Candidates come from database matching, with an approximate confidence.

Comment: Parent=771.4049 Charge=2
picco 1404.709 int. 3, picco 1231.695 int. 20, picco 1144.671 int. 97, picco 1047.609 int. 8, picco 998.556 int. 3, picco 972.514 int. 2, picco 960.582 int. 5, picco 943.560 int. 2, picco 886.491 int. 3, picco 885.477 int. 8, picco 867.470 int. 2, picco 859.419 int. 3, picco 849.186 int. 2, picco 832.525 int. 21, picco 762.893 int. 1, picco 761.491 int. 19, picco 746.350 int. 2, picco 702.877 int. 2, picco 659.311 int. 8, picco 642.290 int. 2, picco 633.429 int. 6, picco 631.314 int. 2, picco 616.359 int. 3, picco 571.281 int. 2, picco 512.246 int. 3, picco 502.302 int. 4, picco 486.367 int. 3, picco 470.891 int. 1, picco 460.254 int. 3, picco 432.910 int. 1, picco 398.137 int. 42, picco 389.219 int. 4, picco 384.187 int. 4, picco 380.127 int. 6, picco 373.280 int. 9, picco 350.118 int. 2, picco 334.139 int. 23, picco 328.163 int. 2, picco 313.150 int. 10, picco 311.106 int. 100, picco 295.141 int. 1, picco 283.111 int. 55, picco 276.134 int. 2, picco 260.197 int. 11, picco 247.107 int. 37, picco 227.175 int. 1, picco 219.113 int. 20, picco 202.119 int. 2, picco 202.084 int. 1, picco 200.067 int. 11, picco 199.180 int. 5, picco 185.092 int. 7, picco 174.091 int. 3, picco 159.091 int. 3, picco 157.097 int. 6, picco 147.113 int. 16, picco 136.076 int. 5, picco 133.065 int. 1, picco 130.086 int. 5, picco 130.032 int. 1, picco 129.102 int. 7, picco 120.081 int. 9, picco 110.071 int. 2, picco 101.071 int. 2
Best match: M(ox)YSPSQAGAFILIK
Conf.: almost certain
Modifications: oxidation on M1 | Precursor error: -0.5 ppm | Bond coverage: 11 of 13 | From protein: Stress-70 protein, mitochondrial (hspa9, Q5XJ12) | Residues: 163-176 | Precursor neutral mass: 1540.795 Da | Residues the ladder does not order: M1-Y2, G8-A9
Fragment assignments:
101.071: Q immonium
120.081: F immonium
129.102: y1-H2O
130.086: y1-NH3
136.076: Y immonium
147.113: y1
157.097: int. SP-CO
185.092: int. SP
199.180: int. IL-CO
219.113: int. AF
227.175: int. IL
247.107: b2-CH4SO
260.197: y2
276.134: int. GAF
283.111: a2
295.141: int. PSQ-H2O
311.106: b2
313.150: int. PSQ
328.163: int. QAGA
334.139: b3-CH4SO
373.280: y3
380.127: b3-H2O
384.187: int. PSQA
389.219: int. GAFI
398.137: b3
486.367: y4
512.246: int. PSQAGA
616.359: y12++
633.429: y5
761.491: y7
762.893: prec-NH3++
832.525: y8
943.560: y9-NH3
960.582: y9
1047.609: y10
1144.671: y11
1231.695: y12

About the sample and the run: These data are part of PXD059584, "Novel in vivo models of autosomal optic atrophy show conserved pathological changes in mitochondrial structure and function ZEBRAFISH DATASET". Sample origin: Danio rerio. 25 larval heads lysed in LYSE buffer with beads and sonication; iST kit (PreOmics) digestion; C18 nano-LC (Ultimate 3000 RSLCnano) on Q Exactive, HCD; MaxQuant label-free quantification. Experimental condition: material: larval heads. The peptides come from proteins digested with trypsin. The instrument in this experiment was Q Exactive. Fragment peaks have been charge-reduced to 1+ wherever their charge could be determined.